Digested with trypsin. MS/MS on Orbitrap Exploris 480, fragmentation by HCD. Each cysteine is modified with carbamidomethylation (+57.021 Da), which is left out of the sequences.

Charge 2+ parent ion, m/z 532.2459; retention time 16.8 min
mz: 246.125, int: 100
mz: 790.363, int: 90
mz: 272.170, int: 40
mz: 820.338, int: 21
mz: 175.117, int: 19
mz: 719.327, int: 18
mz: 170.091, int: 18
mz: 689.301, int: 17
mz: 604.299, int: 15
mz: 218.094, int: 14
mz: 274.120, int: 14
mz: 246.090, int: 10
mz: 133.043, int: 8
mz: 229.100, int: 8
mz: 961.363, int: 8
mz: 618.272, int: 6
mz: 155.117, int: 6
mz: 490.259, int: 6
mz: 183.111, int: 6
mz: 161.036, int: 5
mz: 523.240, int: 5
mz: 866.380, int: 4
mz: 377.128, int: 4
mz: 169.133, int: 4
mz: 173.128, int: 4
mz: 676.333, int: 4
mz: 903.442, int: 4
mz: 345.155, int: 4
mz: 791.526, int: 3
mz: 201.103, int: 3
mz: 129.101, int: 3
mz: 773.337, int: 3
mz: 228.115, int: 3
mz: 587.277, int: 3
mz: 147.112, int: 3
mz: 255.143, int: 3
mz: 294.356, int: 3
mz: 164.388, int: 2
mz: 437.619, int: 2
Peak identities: 133.043 [a1] | 175.117 [y1] | 246.125 [a2] | 274.120 [b2] | 345.155 [b3] | 490.259 [y4] | 523.240 [precursor-H2O++] | 587.277 [y5-NH3] | 604.299 [y5] | 719.327 [y6] | 773.337 [y7-NH3] | 790.363 [y7] | 903.442 [y8]
Peptide matches: {"CIADNSLDR": 0.99}
Mods: only the fixed ones; Elemental formula: C41H70N14O17S; Monoisotopic mass: 1062.4764 Da; Precursor error: +0.8 ppm; Bonds covered: 6 of 8; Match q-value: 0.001; Precursor neutral mass: 1062.477 Da